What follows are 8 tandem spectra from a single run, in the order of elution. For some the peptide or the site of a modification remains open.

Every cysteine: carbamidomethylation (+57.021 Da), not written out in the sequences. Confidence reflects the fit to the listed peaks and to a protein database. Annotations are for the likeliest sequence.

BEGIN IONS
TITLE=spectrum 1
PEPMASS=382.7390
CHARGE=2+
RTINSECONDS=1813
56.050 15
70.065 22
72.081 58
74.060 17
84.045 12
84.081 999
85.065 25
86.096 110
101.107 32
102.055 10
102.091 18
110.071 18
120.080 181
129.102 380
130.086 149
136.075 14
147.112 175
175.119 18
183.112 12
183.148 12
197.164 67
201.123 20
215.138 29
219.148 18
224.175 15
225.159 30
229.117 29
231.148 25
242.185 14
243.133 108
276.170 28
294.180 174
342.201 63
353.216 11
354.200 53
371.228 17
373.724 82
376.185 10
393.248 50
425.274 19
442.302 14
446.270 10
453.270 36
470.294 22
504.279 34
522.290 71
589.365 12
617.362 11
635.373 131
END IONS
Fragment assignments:
m/z 147.11: y1 +K
m/z 294.18: y2 +F
m/z 393.25: y3 +V
m/z 201.12: b2 +IS
m/z 371.23: b4 +VA
m/z 470.29: b5 +V
m/z 617.36: b6 +F
m/z 129.10: y1-H2O
m/z 130.09: y1-NH3
m/z 276.17: y2-H2O
m/z 183.11: b2-H2O
m/z 353.22: b4-H2O
m/z 442.30: a5
m/z 589.37: a6
m/z 373.72: prec-NH3^2
m/z 72.08: imm. V
m/z 84.08: imm. K-NH3
m/z 86.10: imm. L/I
m/z 101.11: imm. K
m/z 120.08: imm. F
First choice: ISVAVFK selected as M+1, 0.65

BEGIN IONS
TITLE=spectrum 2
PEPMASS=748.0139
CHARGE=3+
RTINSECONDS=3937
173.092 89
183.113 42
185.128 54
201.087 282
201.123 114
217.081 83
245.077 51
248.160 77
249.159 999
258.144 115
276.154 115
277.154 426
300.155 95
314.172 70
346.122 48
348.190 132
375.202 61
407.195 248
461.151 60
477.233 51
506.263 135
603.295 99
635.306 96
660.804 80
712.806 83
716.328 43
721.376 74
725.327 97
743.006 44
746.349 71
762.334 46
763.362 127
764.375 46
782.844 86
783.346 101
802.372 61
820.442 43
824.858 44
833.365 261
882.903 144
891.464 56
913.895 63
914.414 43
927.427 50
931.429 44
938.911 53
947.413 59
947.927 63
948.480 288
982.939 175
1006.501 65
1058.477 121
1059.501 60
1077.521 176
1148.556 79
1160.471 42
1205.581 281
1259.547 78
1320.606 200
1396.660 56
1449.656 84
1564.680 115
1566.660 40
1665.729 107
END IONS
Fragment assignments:
m/z 276.15: y2 +EK
m/z 407.20: y3 +M
m/z 506.26: y4 +V
m/z 635.31: y5 +E
m/z 763.36: y6 +Q
m/z 891.46: y7 +K
m/z 948.48: y8 +G
m/z 1077.52: y9 +E
m/z 1148.56: y10 +A
m/z 1205.58: y11 +G
m/z 603.30: y11^2
m/z 1320.61: y12 +D
m/z 660.80: y12^2
m/z 1449.66: y13 +E
m/z 725.33: y13^2
m/z 1564.68: y14 +D
m/z 782.84: y14^2
m/z 1665.73: y15 +T
m/z 833.37: y15^2
m/z 882.90: y16^2 +V
m/z 947.41: y17^2 +E
m/z 982.94: y18^2 +A
m/z 277.15: b2 +YL
m/z 348.19: b3 +A
m/z 477.23: b4 +E
m/z 258.14: y2-H2O
m/z 1059.50: y9-H2O
m/z 716.33: y13-H2O^2
m/z 824.86: y15-NH3^2
m/z 938.91: y17-NH3^2
m/z 249.16: a2
m/z 173.09: int. AE-CO
m/z 183.11: int. VT-H2O
m/z 185.13: int. LA
m/z 201.09: int. AE
m/z 201.12: int. VT
m/z 217.08: int. TD
m/z 245.08: int. DE
m/z 300.16: int. AEV
m/z 314.17: int. LAE
m/z 346.12: int. TDE
m/z 461.15: int. TDED
m/z 783.35: y14^2 iso1
First choice: YLAEVTDEDGAEGKQEVMEK selected as M+1, 0.99
Theoretical neutral mass: 2240.0155 Da
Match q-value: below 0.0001
Residues the ladder does not order: Y1-L2, E19-K20

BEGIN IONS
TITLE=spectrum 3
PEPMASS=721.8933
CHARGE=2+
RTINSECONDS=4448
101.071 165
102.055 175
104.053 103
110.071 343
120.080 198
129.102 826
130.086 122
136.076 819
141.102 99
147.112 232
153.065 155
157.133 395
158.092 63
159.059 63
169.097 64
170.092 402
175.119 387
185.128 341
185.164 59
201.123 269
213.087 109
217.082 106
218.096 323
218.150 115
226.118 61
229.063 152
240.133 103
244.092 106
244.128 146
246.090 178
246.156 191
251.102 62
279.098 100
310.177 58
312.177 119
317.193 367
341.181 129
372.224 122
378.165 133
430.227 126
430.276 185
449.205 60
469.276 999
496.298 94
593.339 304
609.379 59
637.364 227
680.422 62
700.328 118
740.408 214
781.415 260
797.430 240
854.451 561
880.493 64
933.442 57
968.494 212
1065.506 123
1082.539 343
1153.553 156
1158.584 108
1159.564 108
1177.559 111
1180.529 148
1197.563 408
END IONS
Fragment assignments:
m/z 147.11: y1 +K
m/z 372.22: y4 +PAG
m/z 469.28: y5 +P
m/z 637.36: y7 +PA
m/z 781.42: y9 +GS
m/z 880.49: y10 +V
m/z 1158.58: y12 +DY
m/z 185.13: b2 +AI
m/z 129.10: y1-H2O
m/z 130.09: y1-NH3
m/z 157.13: a2
m/z 226.12: int. PAG
m/z 244.13: int. VGS
m/z 341.18: int. VGSP
m/z 378.17: int. VDY
m/z 136.08: imm. Y
First choice: AIVDYVGSPAPPAGK selected as M+1, 0.98
Theoretical neutral mass: 1440.7613 Da
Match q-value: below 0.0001
Residues the ladder does not order: A1-I2, D4-Y5, G7-S8, P9-A10, P12-G14

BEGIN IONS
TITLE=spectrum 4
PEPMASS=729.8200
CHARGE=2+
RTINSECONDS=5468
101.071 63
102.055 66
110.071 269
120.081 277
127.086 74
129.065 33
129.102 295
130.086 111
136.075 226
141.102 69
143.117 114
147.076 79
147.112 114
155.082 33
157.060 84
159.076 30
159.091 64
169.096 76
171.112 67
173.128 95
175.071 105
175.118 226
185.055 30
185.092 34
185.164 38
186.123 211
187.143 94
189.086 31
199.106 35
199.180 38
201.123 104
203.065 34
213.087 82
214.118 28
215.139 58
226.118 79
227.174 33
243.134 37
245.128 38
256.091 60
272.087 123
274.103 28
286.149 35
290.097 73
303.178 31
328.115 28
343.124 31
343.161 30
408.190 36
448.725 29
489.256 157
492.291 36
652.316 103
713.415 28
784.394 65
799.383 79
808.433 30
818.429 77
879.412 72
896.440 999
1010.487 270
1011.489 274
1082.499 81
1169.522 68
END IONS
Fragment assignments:
m/z 175.12: y1 +R
m/z 303.18: y2 +Q
m/z 489.26: y3 +W
m/z 652.32: y4 +Y
m/z 799.38: y5 +F
m/z 896.44: y6 +P
m/z 448.73: y6^2
m/z 1082.50: y8 +AD
m/z 1169.52: y9 +S
m/z 175.07: b2 +SS
m/z 290.10: b3 +D
m/z 286.15: y2-NH3
m/z 879.41: y6-NH3
m/z 157.06: b2-H2O
m/z 272.09: b3-H2O
m/z 147.08: a2
m/z 159.08: int. SA
m/z 185.06: int. SD-H2O
m/z 185.09: int. DP-CO
m/z 203.07: int. SD
m/z 213.09: int. DP
m/z 245.13: int. PF
m/z 256.09: int. DSA-H2O
m/z 274.10: int. DSA
m/z 408.19: int. PFY
m/z 101.07: imm. Q
m/z 120.08: imm. F
m/z 136.08: imm. Y
m/z 159.09: imm. W
First choice: SSDSADPFYWQR, 0.99
Theoretical neutral mass: 1457.6212 Da
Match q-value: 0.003
Residues the ladder does not order: A5-D6

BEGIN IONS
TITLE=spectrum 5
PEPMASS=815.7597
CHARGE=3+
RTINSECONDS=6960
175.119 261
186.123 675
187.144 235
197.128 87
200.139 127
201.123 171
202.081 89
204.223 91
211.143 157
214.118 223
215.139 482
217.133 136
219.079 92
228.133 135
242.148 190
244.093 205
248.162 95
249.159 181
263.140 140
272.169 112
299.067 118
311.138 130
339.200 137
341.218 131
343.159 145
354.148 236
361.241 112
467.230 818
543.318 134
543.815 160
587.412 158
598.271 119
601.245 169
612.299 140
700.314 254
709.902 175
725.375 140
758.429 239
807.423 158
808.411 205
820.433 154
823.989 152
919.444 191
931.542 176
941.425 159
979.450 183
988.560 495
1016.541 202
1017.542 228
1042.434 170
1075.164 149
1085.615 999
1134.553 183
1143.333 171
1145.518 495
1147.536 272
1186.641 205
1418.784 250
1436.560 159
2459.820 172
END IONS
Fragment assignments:
m/z 248.16: y2 +TK
m/z 361.24: y3 +L
m/z 587.41: y5 +LL
m/z 931.54: y9
m/z 988.56: y10 +G
m/z 1085.62: y11 +P
m/z 543.32: y11^2
m/z 214.12: b2 +NV
m/z 343.16: b3 +E
m/z 601.25: b5 +EE
m/z 700.31: b6 +V
m/z 1145.52: b10
m/z 941.43: b8-H2O
m/z 186.12: a2
m/z 244.09: int. GAD
m/z 543.82: y11^2 iso1
First choice: NVEEEVMKGEITPGTGADLLLTK selected as M+1, 0.99
Theoretical neutral mass: 2443.2516 Da
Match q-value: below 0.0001
Residues the ladder does not order: N1-V2, M7-E10, I11-T12, T15-D18, T22-K23

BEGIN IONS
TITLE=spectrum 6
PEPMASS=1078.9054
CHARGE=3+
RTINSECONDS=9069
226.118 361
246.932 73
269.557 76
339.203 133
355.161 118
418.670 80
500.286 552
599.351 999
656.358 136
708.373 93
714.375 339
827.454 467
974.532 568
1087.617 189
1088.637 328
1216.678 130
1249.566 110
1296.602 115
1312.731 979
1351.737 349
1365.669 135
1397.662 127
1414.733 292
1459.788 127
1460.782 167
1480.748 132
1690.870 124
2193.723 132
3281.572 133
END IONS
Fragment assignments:
m/z 500.29: y4
m/z 599.35: y5 +V
m/z 714.38: y6 +D
m/z 827.45: y7 +L
m/z 974.53: y8 +F
m/z 1087.62: y9 +L
m/z 1312.73: y11 +PQ
m/z 1459.79: y12 +F
m/z 656.36: b6
m/z 1351.74: b13
m/z 226.12: b2-H2O
m/z 355.16: b3-H2O
m/z 339.20: int. PQL
m/z 1460.78: y12 iso1
First choice: DKEIGILVNNVGVMYEFPQLFLDVPVER selected as M+1, 0.90
Theoretical neutral mass: 3232.6842 Da
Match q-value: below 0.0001
Residues the ladder does not order: D1-I6, L7-V13, M14-E16, P18-Q19, P25-R28

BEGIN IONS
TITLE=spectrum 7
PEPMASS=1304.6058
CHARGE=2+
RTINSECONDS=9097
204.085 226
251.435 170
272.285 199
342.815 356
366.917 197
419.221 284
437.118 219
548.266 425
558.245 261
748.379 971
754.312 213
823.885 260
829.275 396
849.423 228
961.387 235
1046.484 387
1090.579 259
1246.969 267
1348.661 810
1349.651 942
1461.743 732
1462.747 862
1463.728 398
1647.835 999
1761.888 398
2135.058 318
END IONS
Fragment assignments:
m/z 419.22: y4
m/z 548.27: y5 +E
m/z 748.38: y7 +SI
m/z 849.42: y8 +T
m/z 1090.58: y10 +IQ
m/z 1348.66: y12 +EE
m/z 1461.74: y13 +I
m/z 1647.84: y14 +W
m/z 829.28: b8-H2O
m/z 1462.75: y13 iso1
First choice: ETGDEDAELWIEEIQTSIESANK selected as M+1, 0.90
Theoretical neutral mass: 2606.1872 Da
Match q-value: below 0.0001
Residues the ladder does not order: E1-L9, I14-Q15, S17-I18, S20-K23

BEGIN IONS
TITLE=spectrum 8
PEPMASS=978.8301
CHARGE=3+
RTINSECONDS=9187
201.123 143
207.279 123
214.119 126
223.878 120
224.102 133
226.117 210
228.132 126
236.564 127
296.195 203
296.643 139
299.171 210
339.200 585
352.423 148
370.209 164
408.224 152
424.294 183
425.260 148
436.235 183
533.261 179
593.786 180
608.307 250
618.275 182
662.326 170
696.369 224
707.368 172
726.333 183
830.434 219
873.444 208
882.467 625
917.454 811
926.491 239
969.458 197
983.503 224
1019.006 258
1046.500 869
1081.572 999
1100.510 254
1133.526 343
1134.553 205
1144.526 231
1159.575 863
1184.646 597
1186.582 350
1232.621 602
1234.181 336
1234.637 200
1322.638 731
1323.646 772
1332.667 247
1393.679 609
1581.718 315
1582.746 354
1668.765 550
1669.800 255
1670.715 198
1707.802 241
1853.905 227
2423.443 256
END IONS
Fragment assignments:
m/z 425.26: y3 +IHR
m/z 830.43: y6 +QNY
m/z 917.45: y7 +S
m/z 1046.50: y8 +E
m/z 1159.58: y9 +L
m/z 1322.64: y10 +Y
m/z 1393.68: y11 +A
m/z 1581.72: y13 +GM
m/z 1668.77: y14 +S
m/z 339.20: b3 +LPQ
m/z 882.47: b8
m/z 1081.57: b10 +AQ
m/z 226.12: int. PQ
m/z 1323.65: y10 iso1
First choice: LPQLIDMAAQIASGMAYLESQNYIHR selected as M+1, 0.90
Theoretical neutral mass: 2932.4575 Da
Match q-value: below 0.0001
Residues the ladder does not order: L1-Q3, L4-A8, A9-Q10, I11-A12, G14-M15, Q21-Y23, I24-R26

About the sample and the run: The biological material was derived from Mytilus edulis. Recorded for this sample: material: digestive gland mitochondria; extract: phosphoprotein enrichment; treatment: hypoxia-reoxygenation (10 min anoxia, 15 min reoxygenation). For digestion, trypsin was used. Measured on Q Exactive.